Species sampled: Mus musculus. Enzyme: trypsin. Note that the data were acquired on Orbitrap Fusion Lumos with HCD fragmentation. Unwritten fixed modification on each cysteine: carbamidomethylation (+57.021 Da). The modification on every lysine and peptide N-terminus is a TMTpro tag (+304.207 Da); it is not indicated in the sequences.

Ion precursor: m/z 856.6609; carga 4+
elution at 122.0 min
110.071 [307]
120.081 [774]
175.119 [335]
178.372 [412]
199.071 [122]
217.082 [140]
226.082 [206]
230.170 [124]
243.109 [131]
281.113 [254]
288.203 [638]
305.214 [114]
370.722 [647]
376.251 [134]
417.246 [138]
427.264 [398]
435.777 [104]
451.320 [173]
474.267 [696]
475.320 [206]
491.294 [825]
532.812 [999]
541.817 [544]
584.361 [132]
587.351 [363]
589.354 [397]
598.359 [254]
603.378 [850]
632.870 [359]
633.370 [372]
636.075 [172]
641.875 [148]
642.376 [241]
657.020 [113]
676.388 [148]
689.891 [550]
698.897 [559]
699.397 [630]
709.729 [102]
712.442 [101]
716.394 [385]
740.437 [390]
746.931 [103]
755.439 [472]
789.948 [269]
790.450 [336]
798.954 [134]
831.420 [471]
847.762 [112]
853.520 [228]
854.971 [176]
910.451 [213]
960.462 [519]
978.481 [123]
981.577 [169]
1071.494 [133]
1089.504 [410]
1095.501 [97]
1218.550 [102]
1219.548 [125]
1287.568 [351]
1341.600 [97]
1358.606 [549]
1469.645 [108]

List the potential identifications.
AVQHLQTISNLSENQAS(+79.97)EEEDELGELR - 0.98

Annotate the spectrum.
110.071,immonium H
175.119,y1
199.071,int SE-H2O
217.082,int SE
243.109,int NQ
288.203,y2
305.214,tag ion
370.722,b4++
376.251,b1
417.246,y3
427.264,b5++
474.267,y4
475.320,b2
491.294,b6++
532.812,b7-H2O++
541.817,b7++
587.351,y5
589.354,b8-H2O++
598.359,b8++
603.378,b3
632.870,b9-H2O++
633.370,b9-H2O++ isotope
641.875,b9++
689.891,b10-H2O++
698.897,b10++
699.397,b10++ isotope
712.442,a4
716.394,y6
740.437,b4
746.931,b11-NH3++
755.439,b11++
789.948,b12-H2O++
790.450,b12-H2O++ isotope
798.954,b12++
831.420,y7
853.520,b5
854.971,b13-NH3++
960.462,y8
981.577,b6
1071.494,y9-H2O
1089.504,y9
1218.550,y10
1219.548,y10 isotope
1287.568,y11-H3PO4
1358.606,y12-H3PO4

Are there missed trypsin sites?
No, none.

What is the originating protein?
Protein phosphatase 1 regulatory subunit 1B (Ppp1r1b, Q60829), residues 81 to 107.

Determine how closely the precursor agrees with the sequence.
The computed m/z is 856.6614; the error is therefore -0.5 ppm.